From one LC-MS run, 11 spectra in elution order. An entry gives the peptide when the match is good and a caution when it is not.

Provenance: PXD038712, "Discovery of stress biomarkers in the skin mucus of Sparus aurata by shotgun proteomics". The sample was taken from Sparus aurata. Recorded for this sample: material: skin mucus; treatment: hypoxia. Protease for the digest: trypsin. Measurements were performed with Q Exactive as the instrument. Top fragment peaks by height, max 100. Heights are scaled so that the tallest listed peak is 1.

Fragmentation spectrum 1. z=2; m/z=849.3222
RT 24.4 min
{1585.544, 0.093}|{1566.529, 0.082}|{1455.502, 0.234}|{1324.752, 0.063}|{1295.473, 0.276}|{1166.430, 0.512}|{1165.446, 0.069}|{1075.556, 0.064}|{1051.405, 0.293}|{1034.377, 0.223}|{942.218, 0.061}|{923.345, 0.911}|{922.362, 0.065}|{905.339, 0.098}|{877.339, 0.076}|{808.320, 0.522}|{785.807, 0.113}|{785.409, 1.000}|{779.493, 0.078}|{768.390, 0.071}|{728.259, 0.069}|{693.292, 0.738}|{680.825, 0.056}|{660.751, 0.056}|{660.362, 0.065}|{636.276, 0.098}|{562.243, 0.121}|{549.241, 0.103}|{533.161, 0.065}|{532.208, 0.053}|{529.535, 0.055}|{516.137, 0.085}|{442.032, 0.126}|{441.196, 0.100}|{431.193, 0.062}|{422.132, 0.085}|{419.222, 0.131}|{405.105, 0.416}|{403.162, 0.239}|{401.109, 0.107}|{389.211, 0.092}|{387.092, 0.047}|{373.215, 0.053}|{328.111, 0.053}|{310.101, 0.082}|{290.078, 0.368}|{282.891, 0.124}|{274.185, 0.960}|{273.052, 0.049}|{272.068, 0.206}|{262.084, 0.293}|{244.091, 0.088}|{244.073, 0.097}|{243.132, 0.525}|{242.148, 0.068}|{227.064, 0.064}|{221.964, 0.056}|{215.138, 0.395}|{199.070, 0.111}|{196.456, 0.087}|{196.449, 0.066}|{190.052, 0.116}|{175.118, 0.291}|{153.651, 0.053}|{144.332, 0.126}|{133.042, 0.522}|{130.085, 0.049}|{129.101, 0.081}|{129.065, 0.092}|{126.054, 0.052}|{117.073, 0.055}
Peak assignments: y1 +R at 175.12 | y2 +V at 274.19 | y3 +D at 389.21 | y4 +C[+57.0215] at 549.24 | y5 +S at 636.28 | y6 +G at 693.29 | y7 +D at 808.32 | y8 +N[+0.9840] at 923.35 | y9 +Q at 1051.41 | y10 +D at 1166.43 | y11 +E at 1295.47 | y12 +C[+57.0215] at 1455.50 | y12++ at 728.26 | b2 +IE at 243.13 | b3 +C[+57.0215] at 403.16 | b4 +E at 532.21 | y8-H2O at 905.34 | y9-NH3 at 1034.38 | y13-H2O at 1566.53 | a2 at 215.14 | internal DQ at 244.09 | internal EC[+57.0215]-CO at 262.08 | internal EC[+57.0215]-H2O at 272.07 | internal EC[+57.0215] at 290.08 | internal C[+57.0215]ED-H2O at 387.09 | internal C[+57.0215]ED at 405.11 | internal C[+57.0215]EDQ at 533.16 | immonium C(cam) at 133.04
Hits: {"IEC[+57.0215]EDQN[+0.9840]DGSC[+57.0215]DVR": "probable, 95%"}
Precursor mass error: -0.4 ppm
Intensity explained: 67%

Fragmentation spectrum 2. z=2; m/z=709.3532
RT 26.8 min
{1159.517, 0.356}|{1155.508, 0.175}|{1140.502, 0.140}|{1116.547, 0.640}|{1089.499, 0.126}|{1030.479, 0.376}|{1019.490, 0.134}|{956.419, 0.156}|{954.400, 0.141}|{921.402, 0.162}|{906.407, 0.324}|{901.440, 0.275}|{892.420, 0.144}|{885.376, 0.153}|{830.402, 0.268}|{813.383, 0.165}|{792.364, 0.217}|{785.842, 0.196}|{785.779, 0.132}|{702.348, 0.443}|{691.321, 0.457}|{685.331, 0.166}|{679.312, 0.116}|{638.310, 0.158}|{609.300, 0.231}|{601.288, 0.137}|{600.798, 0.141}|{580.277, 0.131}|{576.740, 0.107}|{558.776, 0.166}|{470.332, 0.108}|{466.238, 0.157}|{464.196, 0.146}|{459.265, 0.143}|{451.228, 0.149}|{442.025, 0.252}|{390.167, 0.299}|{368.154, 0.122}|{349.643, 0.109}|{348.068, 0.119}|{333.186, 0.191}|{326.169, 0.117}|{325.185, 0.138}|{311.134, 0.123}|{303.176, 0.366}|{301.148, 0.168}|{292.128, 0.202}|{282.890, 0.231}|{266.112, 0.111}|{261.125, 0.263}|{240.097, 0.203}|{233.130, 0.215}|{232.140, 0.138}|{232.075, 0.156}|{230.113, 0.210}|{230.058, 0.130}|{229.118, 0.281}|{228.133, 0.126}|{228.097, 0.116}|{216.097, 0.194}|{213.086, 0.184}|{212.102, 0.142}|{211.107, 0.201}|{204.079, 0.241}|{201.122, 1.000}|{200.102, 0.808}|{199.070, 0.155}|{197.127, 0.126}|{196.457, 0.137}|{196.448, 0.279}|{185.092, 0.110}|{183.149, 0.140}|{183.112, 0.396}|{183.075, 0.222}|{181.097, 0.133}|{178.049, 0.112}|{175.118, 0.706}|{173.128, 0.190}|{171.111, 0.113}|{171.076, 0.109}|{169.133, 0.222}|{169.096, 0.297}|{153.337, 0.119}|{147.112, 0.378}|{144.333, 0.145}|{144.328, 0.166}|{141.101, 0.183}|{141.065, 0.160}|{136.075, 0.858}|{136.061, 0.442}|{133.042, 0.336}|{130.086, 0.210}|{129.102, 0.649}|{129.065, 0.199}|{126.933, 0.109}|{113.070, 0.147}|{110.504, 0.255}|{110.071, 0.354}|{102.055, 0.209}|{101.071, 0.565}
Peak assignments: y1 +K at 147.11 | y7 at 691.32 | y8 +T at 792.36 | y9 +N at 906.41 | y10 +L at 1019.49 | y11 +P at 1116.55 | y11++ at 558.78 | y12++ +T at 609.30 | b2 +AQ at 200.10 | b3 +T at 301.15 | y1-H2O at 129.10 | y1-NH3 at 130.09 | b2-NH3 at 183.08 | immonium Q at 101.07
Hits: {"AQTPLNTPDGSSTK picked at isotope +1": "confident, 99%"}
Intensity explained: 22%

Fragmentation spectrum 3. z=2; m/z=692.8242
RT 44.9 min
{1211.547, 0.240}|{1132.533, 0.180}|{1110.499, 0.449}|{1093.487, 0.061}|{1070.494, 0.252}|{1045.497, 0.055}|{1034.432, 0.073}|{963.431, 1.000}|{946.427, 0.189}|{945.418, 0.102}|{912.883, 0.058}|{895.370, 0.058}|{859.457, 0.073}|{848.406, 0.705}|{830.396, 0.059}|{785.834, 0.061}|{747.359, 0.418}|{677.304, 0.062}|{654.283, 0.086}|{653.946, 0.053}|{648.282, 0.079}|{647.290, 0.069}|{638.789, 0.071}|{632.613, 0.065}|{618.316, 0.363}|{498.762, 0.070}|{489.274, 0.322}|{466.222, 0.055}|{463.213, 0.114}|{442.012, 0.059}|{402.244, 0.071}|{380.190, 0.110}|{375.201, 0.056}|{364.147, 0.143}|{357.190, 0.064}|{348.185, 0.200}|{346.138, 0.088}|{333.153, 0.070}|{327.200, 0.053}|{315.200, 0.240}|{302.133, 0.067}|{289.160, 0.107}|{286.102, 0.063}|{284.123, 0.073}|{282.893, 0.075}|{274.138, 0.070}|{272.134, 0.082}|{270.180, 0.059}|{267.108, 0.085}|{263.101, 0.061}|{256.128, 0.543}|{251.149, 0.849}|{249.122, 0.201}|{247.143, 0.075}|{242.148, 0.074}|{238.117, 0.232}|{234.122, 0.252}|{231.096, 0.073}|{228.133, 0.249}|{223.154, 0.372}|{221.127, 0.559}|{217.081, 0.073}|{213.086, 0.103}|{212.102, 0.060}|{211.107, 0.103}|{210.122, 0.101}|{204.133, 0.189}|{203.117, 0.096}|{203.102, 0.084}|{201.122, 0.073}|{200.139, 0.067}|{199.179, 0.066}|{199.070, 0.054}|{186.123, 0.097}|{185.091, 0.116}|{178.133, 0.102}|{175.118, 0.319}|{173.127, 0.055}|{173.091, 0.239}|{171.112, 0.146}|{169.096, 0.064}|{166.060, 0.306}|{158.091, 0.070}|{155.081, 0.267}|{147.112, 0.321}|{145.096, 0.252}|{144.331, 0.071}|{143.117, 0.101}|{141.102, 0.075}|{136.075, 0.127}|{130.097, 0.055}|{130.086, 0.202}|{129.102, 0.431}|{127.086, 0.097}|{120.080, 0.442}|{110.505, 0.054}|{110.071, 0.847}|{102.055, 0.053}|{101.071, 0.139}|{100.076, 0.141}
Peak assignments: y1 +R at 175.12 | y2 +N at 289.16 | y3 +I at 402.24 | y4 +S at 489.27 | y5 +E at 618.32 | y6 +E at 747.36 | y7 +T at 848.41 | y8 +D at 963.43 | y9 +F at 1110.50 | y10 +T at 1211.55 | b2 +AT at 173.09 | b3 +T at 274.14 | b8 at 895.37 | y1-NH3 at 158.09 | y2-NH3 at 272.13 | y7-H2O at 830.40 | y8-H2O at 945.42 | y11-NH3++ at 648.28 | b2-H2O at 155.08 | b3-H2O at 256.13 | a2 at 145.10 | internal TFD-H2O at 346.14 | internal TFD at 364.15 | immonium E at 102.06 | immonium F at 120.08 | y8-H2O isotope at 946.43
Hits: {"ATTFDTEESINR picked at isotope +1": "confident, 99%"}
Intensity explained: 39%

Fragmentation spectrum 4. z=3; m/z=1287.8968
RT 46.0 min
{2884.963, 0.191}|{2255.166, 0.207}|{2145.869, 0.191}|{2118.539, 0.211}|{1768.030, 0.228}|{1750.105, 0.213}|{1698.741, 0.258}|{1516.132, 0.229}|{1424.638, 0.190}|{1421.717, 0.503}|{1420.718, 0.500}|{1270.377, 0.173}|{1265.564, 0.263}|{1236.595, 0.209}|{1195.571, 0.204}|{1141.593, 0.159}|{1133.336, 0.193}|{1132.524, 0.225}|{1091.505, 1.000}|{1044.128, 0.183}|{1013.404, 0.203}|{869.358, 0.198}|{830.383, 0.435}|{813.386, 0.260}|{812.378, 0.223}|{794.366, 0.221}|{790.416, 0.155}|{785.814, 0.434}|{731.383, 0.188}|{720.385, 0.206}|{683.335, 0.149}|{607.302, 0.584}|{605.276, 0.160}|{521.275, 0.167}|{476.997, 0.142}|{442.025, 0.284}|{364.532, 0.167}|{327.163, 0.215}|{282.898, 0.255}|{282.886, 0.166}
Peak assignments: y6 at 607.30 | y7 +I at 720.39 | y10 +PC[+57.0215]N at 1091.51 | y12 +SS at 1265.56 | y17 at 1698.74 | y32++ at 1516.13 | b8 at 830.38 | b8-H2O at 812.38 | b23-NH3 at 2145.87 | internal PTQ at 327.16 | b8-H2O isotope at 813.39
Hits: {"TEPTQTTAPSDSGGGETVGSTSNSTSGTSSPC[+57.0215]NISQSSAK picked at isotope +1": "possible, 40%", "TEPTQTTAPSDSGGGETVGSTSN[+0.9840]STSGTSSPC[+57.0215]NISQSSAK": "unlikely, 20%"}

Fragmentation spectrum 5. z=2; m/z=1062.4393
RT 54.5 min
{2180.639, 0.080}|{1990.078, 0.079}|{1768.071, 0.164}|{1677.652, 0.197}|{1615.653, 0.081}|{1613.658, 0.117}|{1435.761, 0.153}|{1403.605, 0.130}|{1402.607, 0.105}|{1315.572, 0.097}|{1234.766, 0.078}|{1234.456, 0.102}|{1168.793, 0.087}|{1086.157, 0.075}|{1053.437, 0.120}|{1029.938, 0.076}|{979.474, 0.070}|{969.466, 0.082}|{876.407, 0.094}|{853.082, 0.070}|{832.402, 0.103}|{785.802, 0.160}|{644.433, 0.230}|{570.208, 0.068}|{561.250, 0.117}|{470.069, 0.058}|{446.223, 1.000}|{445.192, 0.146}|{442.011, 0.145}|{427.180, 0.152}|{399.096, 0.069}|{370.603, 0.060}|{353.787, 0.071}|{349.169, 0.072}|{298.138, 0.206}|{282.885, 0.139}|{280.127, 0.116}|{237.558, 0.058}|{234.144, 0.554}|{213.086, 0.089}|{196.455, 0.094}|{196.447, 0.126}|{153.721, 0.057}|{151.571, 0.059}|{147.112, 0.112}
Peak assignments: y1 +K at 147.11 | y2 +S at 234.14 | y3 +D at 349.17 | y4 +P at 446.22 | y5 +D at 561.25 | precursor-H2O++ at 1053.44
Hits: {"GSN[+0.9840]GGIMSSFLMGC[+57.0215]YDPDSK": "possible, 60%"}

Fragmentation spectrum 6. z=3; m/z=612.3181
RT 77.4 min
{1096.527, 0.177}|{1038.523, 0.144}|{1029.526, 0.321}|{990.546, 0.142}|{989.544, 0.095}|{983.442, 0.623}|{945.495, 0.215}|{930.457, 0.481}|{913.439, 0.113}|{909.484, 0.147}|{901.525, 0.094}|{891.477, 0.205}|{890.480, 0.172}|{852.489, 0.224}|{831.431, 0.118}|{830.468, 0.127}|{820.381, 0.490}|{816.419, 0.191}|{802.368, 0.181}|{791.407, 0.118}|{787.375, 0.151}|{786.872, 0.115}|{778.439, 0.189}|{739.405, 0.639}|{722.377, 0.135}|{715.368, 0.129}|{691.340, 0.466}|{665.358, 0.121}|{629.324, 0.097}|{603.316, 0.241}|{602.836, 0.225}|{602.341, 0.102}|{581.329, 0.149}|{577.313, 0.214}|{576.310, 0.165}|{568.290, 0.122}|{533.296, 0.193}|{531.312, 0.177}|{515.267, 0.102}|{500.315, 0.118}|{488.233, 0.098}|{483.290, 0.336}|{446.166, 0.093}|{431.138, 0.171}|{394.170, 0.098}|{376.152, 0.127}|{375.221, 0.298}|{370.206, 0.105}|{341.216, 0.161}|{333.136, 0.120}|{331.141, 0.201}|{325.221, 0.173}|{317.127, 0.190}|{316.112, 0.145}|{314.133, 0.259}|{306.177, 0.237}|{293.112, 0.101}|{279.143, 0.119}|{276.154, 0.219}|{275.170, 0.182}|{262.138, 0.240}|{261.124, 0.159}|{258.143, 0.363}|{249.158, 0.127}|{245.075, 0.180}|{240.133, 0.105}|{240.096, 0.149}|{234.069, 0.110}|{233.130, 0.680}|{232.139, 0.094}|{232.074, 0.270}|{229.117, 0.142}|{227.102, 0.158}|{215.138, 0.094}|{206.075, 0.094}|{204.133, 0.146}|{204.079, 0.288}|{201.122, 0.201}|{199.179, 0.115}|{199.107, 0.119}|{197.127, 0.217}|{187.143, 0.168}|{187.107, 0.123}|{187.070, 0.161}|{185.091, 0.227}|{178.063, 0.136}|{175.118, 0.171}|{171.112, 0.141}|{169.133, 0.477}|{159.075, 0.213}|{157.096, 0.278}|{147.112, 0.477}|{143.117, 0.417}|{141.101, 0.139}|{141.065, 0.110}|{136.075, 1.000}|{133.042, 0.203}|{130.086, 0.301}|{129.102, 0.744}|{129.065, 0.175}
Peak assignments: y1 +K at 147.11 | y2 +D at 262.14 | y3 +L at 375.22 | y5 +GV at 531.31 | y6 +C[+57.0215] at 691.34 | y7 +E at 820.38 | y8 +Y at 983.44 | y9 +L at 1096.53 | b3 +KPV at 325.22 | b5 +SA at 483.29 | b6++ +Q at 306.18 | b7 +Q at 739.41 | b7++ at 370.21 | b8 +L at 852.49 | y1-H2O at 129.10 | y1-NH3 at 130.09 | y7-H2O at 802.37 | b7-NH3 at 722.38 | internal VSA-H2O at 240.13 | internal VSA at 258.14 | internal C[+57.0215]GV at 317.13 | internal EC[+57.0215]GV at 446.17 | immonium C(cam) at 133.04 | immonium Y at 136.08
Hits: {"KPVSAQQLYEC[+57.0215]GVLDK": "confident, 99%"}
Precursor mass error: +1.6 ppm
Intensity explained: 37%

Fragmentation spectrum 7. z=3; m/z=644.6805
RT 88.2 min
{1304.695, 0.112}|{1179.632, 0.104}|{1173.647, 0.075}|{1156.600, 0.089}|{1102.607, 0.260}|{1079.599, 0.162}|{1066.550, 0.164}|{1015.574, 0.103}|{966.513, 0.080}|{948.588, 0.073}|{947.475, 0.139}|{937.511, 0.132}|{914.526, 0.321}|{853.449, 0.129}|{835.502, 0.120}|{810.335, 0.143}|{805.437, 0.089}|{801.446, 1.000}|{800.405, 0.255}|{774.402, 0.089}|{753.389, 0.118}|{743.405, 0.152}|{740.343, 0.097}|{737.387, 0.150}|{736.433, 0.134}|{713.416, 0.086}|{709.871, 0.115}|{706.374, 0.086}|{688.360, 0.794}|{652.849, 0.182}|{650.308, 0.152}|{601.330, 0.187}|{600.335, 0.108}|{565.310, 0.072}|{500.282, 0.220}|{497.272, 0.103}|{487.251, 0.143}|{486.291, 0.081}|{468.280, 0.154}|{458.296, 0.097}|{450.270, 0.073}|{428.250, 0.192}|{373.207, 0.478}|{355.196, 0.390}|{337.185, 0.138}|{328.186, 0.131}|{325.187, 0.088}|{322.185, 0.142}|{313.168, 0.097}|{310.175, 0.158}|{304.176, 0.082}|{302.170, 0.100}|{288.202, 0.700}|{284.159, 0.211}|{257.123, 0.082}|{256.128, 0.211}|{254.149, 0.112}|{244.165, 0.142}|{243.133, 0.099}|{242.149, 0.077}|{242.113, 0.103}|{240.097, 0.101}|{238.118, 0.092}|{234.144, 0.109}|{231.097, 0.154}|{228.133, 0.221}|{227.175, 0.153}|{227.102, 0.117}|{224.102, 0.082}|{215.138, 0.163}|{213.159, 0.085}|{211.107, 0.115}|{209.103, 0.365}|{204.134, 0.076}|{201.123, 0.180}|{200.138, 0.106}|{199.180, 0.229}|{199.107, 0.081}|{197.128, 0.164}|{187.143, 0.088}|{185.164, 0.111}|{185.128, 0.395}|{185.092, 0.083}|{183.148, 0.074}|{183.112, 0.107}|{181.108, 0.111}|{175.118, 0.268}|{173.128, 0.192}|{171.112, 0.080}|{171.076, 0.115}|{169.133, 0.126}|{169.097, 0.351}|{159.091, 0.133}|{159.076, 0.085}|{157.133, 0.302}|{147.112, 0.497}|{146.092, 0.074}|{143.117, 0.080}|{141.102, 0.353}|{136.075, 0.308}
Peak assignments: y1 +K at 147.11 | y3 +PE at 373.21 | y4 +N at 487.25 | y5 +L at 600.34 | y6 +H at 737.39 | y8 +TV at 937.51 | y9 +E at 1066.55 | y10 +L at 1179.63 | b2 +PA at 169.10 | b3 +S at 256.13 | b5 +LQ at 497.27 | b7 +QQ at 753.39 | y3-H2O at 355.20 | y12-NH3++ at 709.87 | b3-H2O at 238.12 | a2 at 141.10 | a3 at 228.13 | precursor++ at 966.51 | internal LNP at 325.19
Hits: {"PASLQQQLETVHLNPEK": "confident, 99%"}
Precursor mass error: +4.4 ppm
Intensity explained: 23%

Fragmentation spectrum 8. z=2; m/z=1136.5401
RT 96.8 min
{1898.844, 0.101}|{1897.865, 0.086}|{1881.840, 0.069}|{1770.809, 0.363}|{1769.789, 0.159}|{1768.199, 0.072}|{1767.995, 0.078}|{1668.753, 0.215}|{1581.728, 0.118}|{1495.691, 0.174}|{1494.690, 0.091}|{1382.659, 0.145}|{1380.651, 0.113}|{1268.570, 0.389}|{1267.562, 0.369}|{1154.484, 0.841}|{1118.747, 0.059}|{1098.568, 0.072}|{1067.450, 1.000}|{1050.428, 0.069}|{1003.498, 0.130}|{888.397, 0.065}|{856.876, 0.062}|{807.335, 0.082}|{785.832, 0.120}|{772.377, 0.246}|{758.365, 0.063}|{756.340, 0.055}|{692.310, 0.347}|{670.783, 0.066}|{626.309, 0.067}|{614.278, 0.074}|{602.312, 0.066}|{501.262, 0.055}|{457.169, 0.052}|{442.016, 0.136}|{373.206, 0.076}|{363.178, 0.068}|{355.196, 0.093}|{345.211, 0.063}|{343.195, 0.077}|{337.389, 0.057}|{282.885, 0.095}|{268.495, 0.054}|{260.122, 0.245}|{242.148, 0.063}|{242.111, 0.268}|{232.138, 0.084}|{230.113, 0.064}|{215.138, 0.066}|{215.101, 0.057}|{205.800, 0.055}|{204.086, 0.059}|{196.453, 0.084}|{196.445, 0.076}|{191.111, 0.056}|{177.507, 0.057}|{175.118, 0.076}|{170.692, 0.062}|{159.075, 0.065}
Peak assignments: y1 +R at 175.12 | y2 +G at 232.14 | y3 +M at 363.18 | y6 +NSQ at 692.31 | y7 +D at 807.34 | y9 +PY at 1067.45 | y10 +S at 1154.48 | y11 +L at 1267.56 | y12 +L at 1380.65 | y13 +N at 1494.69 | y14 +S at 1581.73 | y15 +S at 1668.75 | y16 +T at 1769.79 | y17 +Q at 1897.87 | b2 +SA at 159.08 | b3 +T at 260.12 | b4 +L at 373.21 | b5 +Q at 501.26 | b6 +T at 602.31 | b10 at 1003.50 | y9-NH3 at 1050.43 | b3-H2O at 242.11 | b4-H2O at 355.20 | b8-H2O at 758.37 | b11-H2O at 1098.57 | a4 at 345.21 | internal TL at 215.14 | internal QT at 230.11 | internal LQ at 242.15 | internal TLQ at 343.20 | y11 isotope at 1268.57 | y13 isotope at 1495.69
Hits: {"SATLQTSSNLLSPYDNSQMGR picked at isotope +2": "confident, 99%"}
Intensity explained: 69%

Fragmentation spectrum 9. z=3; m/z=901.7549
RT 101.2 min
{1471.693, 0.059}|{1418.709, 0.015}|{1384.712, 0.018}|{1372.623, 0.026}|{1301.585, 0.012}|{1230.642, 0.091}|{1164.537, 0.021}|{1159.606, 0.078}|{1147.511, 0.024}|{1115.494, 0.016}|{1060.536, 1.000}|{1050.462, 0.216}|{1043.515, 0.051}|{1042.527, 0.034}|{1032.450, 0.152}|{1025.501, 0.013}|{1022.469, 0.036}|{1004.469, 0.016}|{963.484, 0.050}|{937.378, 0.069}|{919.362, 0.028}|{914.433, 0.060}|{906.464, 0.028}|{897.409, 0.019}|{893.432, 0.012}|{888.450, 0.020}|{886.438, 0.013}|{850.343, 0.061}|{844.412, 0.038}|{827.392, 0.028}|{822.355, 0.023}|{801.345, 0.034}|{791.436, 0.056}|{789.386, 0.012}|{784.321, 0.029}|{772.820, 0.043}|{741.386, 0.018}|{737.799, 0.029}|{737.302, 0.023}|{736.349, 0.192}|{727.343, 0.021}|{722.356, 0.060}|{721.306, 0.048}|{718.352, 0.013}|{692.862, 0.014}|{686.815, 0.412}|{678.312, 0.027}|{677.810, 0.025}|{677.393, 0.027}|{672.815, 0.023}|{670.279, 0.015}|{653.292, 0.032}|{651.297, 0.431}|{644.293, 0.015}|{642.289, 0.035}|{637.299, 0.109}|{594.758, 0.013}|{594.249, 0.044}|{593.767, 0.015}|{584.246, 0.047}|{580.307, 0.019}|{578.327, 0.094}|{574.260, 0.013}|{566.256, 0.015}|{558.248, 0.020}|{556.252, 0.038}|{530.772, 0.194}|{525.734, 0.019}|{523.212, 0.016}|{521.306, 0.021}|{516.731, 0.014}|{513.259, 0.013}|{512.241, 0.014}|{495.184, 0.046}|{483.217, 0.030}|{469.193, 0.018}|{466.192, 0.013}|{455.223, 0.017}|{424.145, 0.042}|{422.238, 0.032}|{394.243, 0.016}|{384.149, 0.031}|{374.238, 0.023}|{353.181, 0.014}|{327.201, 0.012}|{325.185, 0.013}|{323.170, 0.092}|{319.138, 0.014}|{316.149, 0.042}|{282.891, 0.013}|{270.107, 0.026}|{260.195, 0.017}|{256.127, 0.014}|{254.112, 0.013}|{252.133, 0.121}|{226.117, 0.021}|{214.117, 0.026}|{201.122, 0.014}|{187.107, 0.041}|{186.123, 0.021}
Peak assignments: y5 at 737.30 | y14++ at 897.41 | b10 at 1159.61 | b10++ at 580.31 | b11 +A at 1230.64
Hits: {"MLDPQPQVLHAESHRPEWEC[+57.0215]SR picked at isotope +1": "unlikely, 25%"}

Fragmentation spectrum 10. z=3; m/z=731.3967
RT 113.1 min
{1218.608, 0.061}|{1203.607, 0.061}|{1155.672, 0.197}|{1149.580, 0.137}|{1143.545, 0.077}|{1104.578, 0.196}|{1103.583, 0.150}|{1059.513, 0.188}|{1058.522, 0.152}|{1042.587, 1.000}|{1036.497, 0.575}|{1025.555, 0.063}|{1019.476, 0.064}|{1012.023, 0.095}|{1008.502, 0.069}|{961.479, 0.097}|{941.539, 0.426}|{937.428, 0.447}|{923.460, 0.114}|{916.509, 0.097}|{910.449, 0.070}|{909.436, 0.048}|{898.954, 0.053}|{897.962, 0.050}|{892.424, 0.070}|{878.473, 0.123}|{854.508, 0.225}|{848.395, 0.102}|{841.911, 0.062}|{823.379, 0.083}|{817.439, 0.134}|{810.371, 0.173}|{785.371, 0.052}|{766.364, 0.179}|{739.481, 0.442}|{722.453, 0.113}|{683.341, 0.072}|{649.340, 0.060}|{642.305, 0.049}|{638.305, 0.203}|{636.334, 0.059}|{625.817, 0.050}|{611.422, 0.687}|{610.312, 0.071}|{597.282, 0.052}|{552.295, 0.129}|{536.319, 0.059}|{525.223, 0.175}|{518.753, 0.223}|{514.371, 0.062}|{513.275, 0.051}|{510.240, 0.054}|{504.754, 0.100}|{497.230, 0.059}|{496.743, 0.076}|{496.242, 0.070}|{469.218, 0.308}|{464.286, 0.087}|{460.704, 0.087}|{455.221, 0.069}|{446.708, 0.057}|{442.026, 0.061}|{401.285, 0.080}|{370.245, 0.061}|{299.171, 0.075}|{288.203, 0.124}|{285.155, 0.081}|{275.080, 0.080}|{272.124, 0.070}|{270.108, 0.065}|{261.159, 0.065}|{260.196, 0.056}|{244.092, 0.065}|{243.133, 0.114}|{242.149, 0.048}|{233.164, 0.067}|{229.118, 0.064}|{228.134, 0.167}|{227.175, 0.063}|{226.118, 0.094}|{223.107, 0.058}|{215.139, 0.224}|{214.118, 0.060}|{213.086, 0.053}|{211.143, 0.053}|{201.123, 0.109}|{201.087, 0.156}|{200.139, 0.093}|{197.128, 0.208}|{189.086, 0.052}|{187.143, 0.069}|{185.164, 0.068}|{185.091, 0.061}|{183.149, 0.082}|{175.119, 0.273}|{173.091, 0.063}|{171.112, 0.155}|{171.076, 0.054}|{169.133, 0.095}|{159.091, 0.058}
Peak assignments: y1 +R at 175.12 | y2 +L at 288.20 | y3 +L at 401.29 | y4 +I at 514.37 | y5 +P at 611.42 | y6 +Q at 739.48 | y6++ at 370.25 | y7 +D at 854.51 | y8 +S at 941.54 | y9 +T at 1042.59 | y10 +I at 1155.67 | b2 +C[+57.0215]N at 275.08 | b4 +LH at 525.22 | b5 +I at 638.31 | b6 +Q at 766.36 | b7 +G at 823.38 | b8 +N at 937.43 | b8++ at 469.22 | b9 +V at 1036.50 | b9++ at 518.75 | b10 +I at 1149.58 | b11++ +T at 625.82 | y6-NH3 at 722.45 | y9-NH3 at 1025.56 | b8-NH3++ at 460.70 | b9-NH3 at 1019.48 | b9-NH3++ at 510.24 | a4 at 497.23 | a5 at 610.31 | a8 at 909.44 | a9 at 1008.50 | internal TS-H2O at 171.08 | internal PI-CO at 183.15 | internal IT-CO at 187.14 | internal TS at 189.09 | internal IT-H2O at 197.13 | internal NL-CO at 200.14 | internal PI at 211.14 | internal NV at 214.12 | internal IT at 215.14 | internal QP at 226.12 | internal IL at 227.18 | internal NL at 228.13 | internal IQ at 242.15 | internal DQ at 244.09 | internal IQG at 299.17
Hits: {"C[+57.0215]NLHIQGNVITSDQPILLR picked at isotope +1": "confident, 99%"}
Intensity explained: 63%

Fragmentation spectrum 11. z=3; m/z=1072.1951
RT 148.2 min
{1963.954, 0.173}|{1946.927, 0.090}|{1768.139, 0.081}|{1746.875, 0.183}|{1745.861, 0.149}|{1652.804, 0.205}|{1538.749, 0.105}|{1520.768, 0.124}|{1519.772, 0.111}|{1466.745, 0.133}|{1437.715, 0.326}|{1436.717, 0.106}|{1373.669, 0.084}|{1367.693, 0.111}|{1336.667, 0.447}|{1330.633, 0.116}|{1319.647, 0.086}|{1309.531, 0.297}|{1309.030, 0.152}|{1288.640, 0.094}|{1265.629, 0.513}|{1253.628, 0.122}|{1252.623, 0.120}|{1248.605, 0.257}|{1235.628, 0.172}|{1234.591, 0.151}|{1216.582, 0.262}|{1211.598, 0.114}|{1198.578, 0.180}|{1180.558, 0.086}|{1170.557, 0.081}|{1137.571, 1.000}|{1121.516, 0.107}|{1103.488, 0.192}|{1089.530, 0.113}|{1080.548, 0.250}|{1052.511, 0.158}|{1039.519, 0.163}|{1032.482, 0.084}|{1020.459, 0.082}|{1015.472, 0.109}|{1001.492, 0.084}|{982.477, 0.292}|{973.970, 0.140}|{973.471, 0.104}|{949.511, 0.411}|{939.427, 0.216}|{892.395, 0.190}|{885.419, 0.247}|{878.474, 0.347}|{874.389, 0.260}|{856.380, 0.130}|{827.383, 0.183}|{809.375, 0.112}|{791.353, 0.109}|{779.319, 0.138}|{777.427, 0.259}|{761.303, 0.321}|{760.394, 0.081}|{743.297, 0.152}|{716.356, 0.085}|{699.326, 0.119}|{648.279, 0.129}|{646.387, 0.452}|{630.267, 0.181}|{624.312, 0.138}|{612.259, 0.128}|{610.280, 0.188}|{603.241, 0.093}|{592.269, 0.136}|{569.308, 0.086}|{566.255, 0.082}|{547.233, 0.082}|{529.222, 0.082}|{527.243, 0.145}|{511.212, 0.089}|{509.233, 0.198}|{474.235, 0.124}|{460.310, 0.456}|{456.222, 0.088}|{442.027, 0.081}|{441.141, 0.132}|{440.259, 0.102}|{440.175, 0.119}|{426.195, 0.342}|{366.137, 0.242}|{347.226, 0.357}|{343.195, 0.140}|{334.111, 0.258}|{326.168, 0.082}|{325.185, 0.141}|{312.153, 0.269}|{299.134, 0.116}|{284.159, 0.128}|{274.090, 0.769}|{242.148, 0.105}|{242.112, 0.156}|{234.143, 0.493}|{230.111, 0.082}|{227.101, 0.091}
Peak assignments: y2 +SK at 234.14 | y3 +L at 347.23 | y4 +L at 460.31 | y5 +W at 646.39 | y6 +M at 777.43 | y7 +T at 878.47 | y8 +A at 949.51 | y9 +M at 1080.55 | y10 +G at 1137.57 | y11 +Q at 1265.63 | y12 +A at 1336.67 | y13 +T at 1437.72 | y14 +T at 1538.75 | y15 +N at 1652.80 | b6 at 547.23 | b7 +T at 648.28 | b8 +M at 779.32 | b9 +L at 892.40 | b10 +Q at 1020.46 | b11 +T at 1121.52 | b12 +L at 1234.59 | y6-NH3 at 760.39 | y11-NH3 at 1248.61 | y11-H2O++ at 624.31 | y12-NH3 at 1319.65 | b3-H2O at 242.11 | b6-H2O at 529.22 | b7-H2O at 630.27 | b8-H2O at 761.30 | b9-H2O at 874.39 | b11-H2O at 1103.49 | b12-H2O at 1216.58 | internal QT at 230.11 | internal LQ at 242.15 | internal LQT-H2O at 325.19 | internal LQT at 343.20 | internal TMLQ at 474.24
Hits: {"GTTSEATMLQTLP[+15.9949]DVNTTAQGMATMWLLSK picked at isotope +1": "confident, 99%"}
Intensity explained: 49%